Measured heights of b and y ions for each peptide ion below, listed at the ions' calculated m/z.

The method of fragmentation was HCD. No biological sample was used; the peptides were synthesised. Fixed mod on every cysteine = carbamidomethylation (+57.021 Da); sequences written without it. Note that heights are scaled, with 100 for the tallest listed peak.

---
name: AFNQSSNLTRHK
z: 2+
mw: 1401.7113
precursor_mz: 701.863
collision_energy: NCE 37
masses: [147.113,219.113,284.172,541.320,768.448,855.480,942.512,1070.570,1184.613]
heights: [38,45,29,36,30,83,100,34,43]
annotation: ["y1","b2","y2","y4","y6","y7","y8","y9","y10"]

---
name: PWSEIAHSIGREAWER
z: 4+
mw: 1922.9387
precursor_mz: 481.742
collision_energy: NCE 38
masses: [175.119,284.139,304.162,371.171,414.211,452.225,475.585,490.241,500.214,508.767,547.609,552.283,561.278,613.298,620.813,656.331,690.321,712.873,777.395,820.911,821.394]
heights: [69,22,4,10,17,10,8,9,24,24,5,100,18,8,55,84,13,44,32,48,48]
annotation: ["y1","b2","y2","b3","y10³⁺","y7²⁺","y12³⁺","y3","b4","y8²⁺","y14³⁺","y9²⁺","y4","b5","y10²⁺","y11²⁺","y5","y12²⁺","y13²⁺","y14²⁺","b7"]

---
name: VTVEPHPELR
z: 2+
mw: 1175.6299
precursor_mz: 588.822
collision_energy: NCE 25
masses: [175.119,201.123,288.203,300.192,326.182,374.709,417.246,429.234,439.230,488.764,514.298,526.287,539.288,651.357,663.346,748.410,760.399,877.453,889.441,976.521,1002.525,1077.569]
heights: [6,22,13,5,5,38,1,22,13,36,25,1,26,5,11,100,1,23,7,21,2,2]
annotation: ["y1","b2","y2","b3","y5²⁺","y6²⁺","y3","b4","y7²⁺","y8²⁺","y4","b5","y9²⁺","y5","b6","y6","b7","y7","b8","y8","b9","y9"]

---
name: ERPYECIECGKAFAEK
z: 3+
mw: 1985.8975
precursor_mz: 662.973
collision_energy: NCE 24
masses: [147.113,286.151,418.174,455.726,474.716,494.261,565.298,576.790,675.310,750.414,835.340,851.384,856.382,910.445,920.903,948.424,1039.488,1077.467]
heights: [98,34,31,55,23,51,22,19,51,24,100,55,18,91,59,47,46,51]
annotation: ["y1","b2","b6²⁺","y8²⁺","b7²⁺","y4","y5","y10²⁺","b5","y7","b6","y14²⁺","b14²⁺","y8","b15²⁺","b7","y9","b8"]

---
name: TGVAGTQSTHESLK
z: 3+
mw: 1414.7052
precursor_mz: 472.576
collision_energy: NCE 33
masses: [147.113,159.076,258.145,260.197,329.182,347.229,401.209,465.238,476.271,515.762,544.273,579.791,613.330,629.325,657.836,714.378,801.410,929.469,1030.516,1087.538]
heights: [30,51,30,5,5,11,3,13,9,19,54,100,14,11,15,14,34,13,4,6]
annotation: ["y1","b2","b3","y2","b4","y3","y7²⁺","y8²⁺","y4","y9²⁺","y10²⁺","y11²⁺","y5","y12²⁺","y13²⁺","y6","y7","y8","y9","y10"]

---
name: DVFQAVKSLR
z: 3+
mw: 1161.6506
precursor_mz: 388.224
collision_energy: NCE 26
masses: [175.119,215.103,252.169,288.203,301.703,337.221,375.235,401.251,474.785,490.230,503.330,524.319,561.267,602.398,673.436,801.494]
heights: [2,7,1,1,1,4,4,9,100,1,8,2,1,6,23,1]
annotation: ["y1","b2","y4²⁺","y2","y5²⁺","y6²⁺","y3","y7²⁺","y8²⁺","b4","y4","y9²⁺","b5","y5","y6","y7"]

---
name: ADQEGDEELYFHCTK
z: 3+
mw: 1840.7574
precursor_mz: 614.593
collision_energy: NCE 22
masses: [147.113,187.071,248.160,315.130,346.663,408.191,428.195,444.173,484.737,501.194,545.250,549.258,613.779,616.221,671.293,692.318,699.803,764.325,828.354,855.382,874.306,885.867,968.466,987.390]
heights: [1,27,1,14,2,2,4,13,3,1,4,4,8,1,7,5,100,77,51,5,2,16,2,3]
annotation: ["y1","b2","y2","b3","y5²⁺","y3","y6²⁺","b4","y7²⁺","b5","y4","y8²⁺","y9²⁺","b6","y10²⁺","y5","y11²⁺","y12²⁺","y13²⁺","y6","b8","y14²⁺","y7","b9"]

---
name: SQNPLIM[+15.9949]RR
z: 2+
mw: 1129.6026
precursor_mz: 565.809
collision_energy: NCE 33
masses: [175.119,216.098,330.141,331.220,401.242,427.194,458.263,540.278,801.476,956.498]
heights: [44,100,23,6,21,5,6,10,11,6]
annotation: ["y1","b2","b3","y2","y6²⁺","b4","y7²⁺","b5","y6","b8"]

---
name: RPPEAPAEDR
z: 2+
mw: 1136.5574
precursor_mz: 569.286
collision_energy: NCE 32
masses: [175.119,254.161,290.146,324.677,360.195,424.717,442.709,480.257,482.230,491.235,551.294,587.278,648.346,658.315,719.383,787.358,848.426,884.411,963.453,981.464]
heights: [95,12,100,5,2,2,9,23,2,52,23,10,2,27,18,7,71,23,77,79]
annotation: ["y1","b2","y2","b6²⁺","b7²⁺","b8²⁺","y8²⁺","b4","b9²⁺","y9²⁺","b5","y5","b6","y6","b7","y7","b8","y8","b9","y9"]

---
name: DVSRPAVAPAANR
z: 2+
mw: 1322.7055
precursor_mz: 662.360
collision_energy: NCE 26
masses: [175.119,215.103,302.135,433.746,458.236,482.764,511.796,528.289,555.312,599.326,604.847,698.394,725.394,796.431,866.484,964.521,1035.558,1149.601]
heights: [10,2,2,5,23,2,2,5,4,4,100,3,3,8,35,3,5,9]
annotation: ["y1","b2","b3","y9²⁺","b4","b10²⁺","y10²⁺","y5","y11²⁺","y6","y12²⁺","y7","b7","b8","y9","b10","b11","b12"]

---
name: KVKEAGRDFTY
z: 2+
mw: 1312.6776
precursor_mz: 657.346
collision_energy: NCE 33
masses: [182.081,228.171,283.129,356.266,442.751,485.308,516.285,543.764,556.345,566.809,593.299,758.347,829.384,884.495,958.427,1031.563,1086.521,1185.590]
heights: [12,18,6,6,8,3,6,52,2,16,9,20,60,3,75,3,100,39]
annotation: ["y1","b2","y2","b3","b8²⁺","b4","b9²⁺","y9²⁺","b5","b10²⁺","y10²⁺","y6","y7","b8","y8","b9","y9","y10"]

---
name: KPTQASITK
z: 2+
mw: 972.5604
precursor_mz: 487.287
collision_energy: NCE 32
masses: [147.113,248.160,324.190,363.711,414.235,613.330,726.414,827.462,845.473]
heights: [44,100,1,2,2,8,82,29,22]
annotation: ["y1","y2","y6²⁺","b7²⁺","b8²⁺","b6","b7","b8","y8"]

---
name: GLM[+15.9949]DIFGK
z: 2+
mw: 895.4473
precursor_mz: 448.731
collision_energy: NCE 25
masses: [147.113,171.113,204.134,318.148,351.203,363.678,420.220,433.175,464.287,546.259,579.314,693.328,726.349,750.349]
heights: [4,30,18,4,23,21,12,5,9,3,32,2,100,1]
annotation: ["y1","b2","y2","b3","y3","y6²⁺","y7²⁺","b4","y4","b5","y5","b6","y6","b7"]